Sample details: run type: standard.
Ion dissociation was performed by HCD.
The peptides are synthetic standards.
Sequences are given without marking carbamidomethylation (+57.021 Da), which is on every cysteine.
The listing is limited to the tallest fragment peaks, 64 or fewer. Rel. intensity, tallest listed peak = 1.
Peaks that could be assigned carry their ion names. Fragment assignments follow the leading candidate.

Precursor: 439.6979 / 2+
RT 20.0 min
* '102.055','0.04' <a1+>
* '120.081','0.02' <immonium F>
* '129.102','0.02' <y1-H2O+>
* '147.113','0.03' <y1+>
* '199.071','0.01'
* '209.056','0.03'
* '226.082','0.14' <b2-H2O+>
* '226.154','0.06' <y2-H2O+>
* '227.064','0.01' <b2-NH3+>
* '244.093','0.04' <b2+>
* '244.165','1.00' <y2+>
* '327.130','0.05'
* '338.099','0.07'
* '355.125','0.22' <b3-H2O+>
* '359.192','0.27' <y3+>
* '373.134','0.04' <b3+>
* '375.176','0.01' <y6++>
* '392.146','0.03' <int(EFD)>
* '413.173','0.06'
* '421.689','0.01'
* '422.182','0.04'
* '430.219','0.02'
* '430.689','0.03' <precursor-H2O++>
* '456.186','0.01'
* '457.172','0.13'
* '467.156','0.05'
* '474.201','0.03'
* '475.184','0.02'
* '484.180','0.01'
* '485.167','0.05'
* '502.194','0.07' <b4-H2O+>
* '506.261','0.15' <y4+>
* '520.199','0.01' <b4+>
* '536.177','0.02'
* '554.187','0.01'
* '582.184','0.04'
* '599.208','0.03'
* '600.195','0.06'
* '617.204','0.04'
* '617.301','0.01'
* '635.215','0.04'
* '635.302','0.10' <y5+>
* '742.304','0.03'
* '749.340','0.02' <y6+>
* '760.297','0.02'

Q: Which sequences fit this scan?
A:
* ENEFDPK [confident, 99%]

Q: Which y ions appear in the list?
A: y1, y2, y3, y4, y5 and y6.

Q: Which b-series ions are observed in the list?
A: b2, b3 and b4.